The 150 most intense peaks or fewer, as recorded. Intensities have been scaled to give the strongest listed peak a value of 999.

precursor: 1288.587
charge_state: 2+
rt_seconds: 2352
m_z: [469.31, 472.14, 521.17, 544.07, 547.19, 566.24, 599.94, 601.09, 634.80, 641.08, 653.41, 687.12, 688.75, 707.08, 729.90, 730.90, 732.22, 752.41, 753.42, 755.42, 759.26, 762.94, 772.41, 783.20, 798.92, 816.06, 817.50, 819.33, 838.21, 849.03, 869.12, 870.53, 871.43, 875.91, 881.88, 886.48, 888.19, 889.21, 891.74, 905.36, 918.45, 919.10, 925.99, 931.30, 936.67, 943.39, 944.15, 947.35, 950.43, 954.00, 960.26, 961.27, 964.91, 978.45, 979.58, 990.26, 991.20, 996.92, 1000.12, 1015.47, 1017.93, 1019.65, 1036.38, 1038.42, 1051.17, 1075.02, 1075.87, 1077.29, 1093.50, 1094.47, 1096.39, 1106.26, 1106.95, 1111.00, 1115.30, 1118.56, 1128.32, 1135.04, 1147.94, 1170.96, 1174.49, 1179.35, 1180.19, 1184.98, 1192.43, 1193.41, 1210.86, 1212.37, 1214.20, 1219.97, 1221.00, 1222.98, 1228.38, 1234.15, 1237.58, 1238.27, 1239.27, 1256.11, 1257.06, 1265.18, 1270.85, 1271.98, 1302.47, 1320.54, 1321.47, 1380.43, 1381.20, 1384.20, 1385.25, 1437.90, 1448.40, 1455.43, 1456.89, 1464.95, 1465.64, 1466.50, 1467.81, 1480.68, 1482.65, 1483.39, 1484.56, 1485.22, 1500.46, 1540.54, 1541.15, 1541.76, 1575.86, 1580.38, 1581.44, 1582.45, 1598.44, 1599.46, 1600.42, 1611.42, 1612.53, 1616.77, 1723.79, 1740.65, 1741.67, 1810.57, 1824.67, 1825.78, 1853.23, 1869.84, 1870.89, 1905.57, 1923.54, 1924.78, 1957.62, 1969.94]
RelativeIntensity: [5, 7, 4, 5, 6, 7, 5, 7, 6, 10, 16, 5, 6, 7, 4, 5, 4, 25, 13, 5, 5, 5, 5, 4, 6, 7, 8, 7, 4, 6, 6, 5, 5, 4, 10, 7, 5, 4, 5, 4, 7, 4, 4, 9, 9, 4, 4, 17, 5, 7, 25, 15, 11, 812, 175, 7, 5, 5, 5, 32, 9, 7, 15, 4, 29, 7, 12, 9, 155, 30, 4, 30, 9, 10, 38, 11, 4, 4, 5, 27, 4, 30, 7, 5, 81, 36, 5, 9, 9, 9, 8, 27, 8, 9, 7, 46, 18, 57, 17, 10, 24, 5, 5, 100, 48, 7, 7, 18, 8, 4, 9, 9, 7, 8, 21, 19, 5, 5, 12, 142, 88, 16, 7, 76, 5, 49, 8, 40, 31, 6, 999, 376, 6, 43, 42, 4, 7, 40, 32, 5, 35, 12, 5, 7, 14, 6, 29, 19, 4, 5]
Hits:
#1 MSEQAC(cam)EEAGYKVDPEVSMIFR | very high, 99%
Modified residues: carbamidomethylation on C6
Calculated monoisotopic mass: 2575.1393 Da
Species: Trichococcus patagoniensis
Neutral mass: 2575.159 Da
Order not shown by the fragments: E3-A5, C6-E7, E8-A9, G10-Y11, P15-E16, S18-R22
Fragment annotation: 752.41: y6, 978.45: y8 +PE, 1093.50: y9 +D, 1192.43: y10 +V, 1320.54: y11 +K, 1540.54: y13 +GY, 1740.65: y15 +EA, 1015.47: y17^2 +C(cam)E, 1179.35: y20^2 +EQA, 1222.98: y21^2 +S, 1256.11: b11, 1483.39: b13 +KV, 1598.44: b14 +D, 1824.67: b16 +PE, 1923.54: b17 +V, 960.26: y8-H2O, 1465.64: y12-H2O, 1238.27: b11-H2O, 1580.38: b14-H2O, 753.42: y6 isotope, 961.27: y8-H2O isotope, 979.58: y8 isotope, 1094.47: y9 isotope, 1193.41: y10 isotope, 1257.06: b11 isotope, 1321.47: y11 isotope, 1466.50: y12-H2O isotope, 1484.56: b13 isotope, 1599.46: b14 isotope, 1741.67: y15 isotope, 1825.78: b16 isotope

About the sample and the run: Source organism: Trichococcus patagoniensis. Experimental condition: strain: DSM 18806T; material: cells; treatment: growth at 30 °C; extract: French press lysate, in-gel tryptic digest; fraction: gel slice a. Protease: trypsin. The measurements used LTQ Orbitrap as the mass spectrometer and CID for fragmentation. Expect fragment mass errors of up to 0.5 m/z.